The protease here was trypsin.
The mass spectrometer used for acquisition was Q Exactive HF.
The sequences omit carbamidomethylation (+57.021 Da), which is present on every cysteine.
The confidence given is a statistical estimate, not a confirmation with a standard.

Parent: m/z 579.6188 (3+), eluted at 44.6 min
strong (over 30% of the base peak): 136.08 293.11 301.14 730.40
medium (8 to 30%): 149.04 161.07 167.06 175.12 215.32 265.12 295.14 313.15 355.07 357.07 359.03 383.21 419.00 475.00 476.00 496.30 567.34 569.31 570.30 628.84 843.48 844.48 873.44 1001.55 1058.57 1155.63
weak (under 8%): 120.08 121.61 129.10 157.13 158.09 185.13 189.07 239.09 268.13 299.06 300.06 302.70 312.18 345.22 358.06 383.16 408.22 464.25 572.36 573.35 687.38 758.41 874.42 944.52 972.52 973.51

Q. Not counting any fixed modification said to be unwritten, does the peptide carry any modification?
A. No, nothing to report.

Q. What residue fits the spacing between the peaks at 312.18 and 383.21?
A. The interval measures 71.03 and matches alanine (A), residue mass 71.04.

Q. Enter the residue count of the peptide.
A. 16 residues long.

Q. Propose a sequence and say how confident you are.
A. GMYETPGGTIYALAHR 0.99

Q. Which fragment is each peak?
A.
136.08 imm Y
157.13 int. AL-CO
158.09 y1-NH3
161.07 a2
175.12 y1
185.13 int. AL
189.07 b2
265.12 int. YE-CO
293.11 int. YE
312.18 y2
313.15 int. TPGG
383.21 y3
464.25 y8-NH3++
496.30 y4
567.34 y5
569.31 y11-H2O++
628.84 y12++
730.40 y6
843.48 y7
844.48 y7 iso1
944.52 y8
1001.55 y9
1058.57 y10
1155.63 y11

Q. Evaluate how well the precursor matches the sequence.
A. The error is -0.4 ppm, given a calculated m/z of 579.6190.